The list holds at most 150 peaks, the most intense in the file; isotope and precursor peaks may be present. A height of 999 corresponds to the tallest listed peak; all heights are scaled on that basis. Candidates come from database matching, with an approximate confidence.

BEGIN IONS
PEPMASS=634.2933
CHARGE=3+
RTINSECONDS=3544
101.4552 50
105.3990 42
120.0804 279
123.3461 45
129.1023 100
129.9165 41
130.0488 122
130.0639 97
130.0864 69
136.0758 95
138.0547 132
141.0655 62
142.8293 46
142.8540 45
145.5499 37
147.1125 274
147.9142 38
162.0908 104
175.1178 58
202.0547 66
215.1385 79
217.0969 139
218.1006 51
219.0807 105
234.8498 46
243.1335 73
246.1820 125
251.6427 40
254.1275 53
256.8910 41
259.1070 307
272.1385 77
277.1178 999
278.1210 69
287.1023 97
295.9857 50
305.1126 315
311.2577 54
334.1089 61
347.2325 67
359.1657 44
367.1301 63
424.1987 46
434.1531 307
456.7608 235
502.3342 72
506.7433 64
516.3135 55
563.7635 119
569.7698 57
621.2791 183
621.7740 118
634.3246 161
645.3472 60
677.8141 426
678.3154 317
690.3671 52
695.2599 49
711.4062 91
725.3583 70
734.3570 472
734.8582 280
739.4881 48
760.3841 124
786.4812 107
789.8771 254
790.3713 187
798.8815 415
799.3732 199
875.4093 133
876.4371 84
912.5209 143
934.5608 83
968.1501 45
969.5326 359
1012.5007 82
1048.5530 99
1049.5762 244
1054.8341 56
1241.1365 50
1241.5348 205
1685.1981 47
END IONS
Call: (ac)-DFEIIDNHDYSYTVK (0.99)
Formula: C86H121N19O30 | Precursor error: +2.8 ppm | Protein match: Filamin-C (FLNC, Q14315) | Location: 917-931 | Species: Homo sapiens | Residues the ladder does not order: D1-F2, Y10-Y12
Annotated peaks:
y_1+: 147.1125
y_2+: 246.1820
y_3+: 347.2325
y_6+: 760.3841
y_7+: 875.4093
y_8++: 506.7433
y_9++: 563.7635
y_10+: 1241.5348
y_10++: 621.2791
y_11++: 677.8141
y_12++: 734.3570
y_13++: 798.8815
b_2+: 305.1126
b_3+: 434.1531
y_1-H2O+: 129.1023
y_1-NH3+: 130.0864
y_12-H2O++: 725.3583
y_13-H2O++: 789.8771
b_2-H2O+: 287.1023
a_1+: 130.0488
a_2+: 277.1178
internal EI-CO: 215.1385
internal EI: 243.1335
immonium F: 120.0804
immonium Y: 136.0758
a_2+ isotope: 278.1210
y_11++ isotope: 678.3154
y_12++ isotope: 734.8582

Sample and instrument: The origin of the sample is Homo sapiens. Protease: trypsin. Precursors were fragmented using HCD.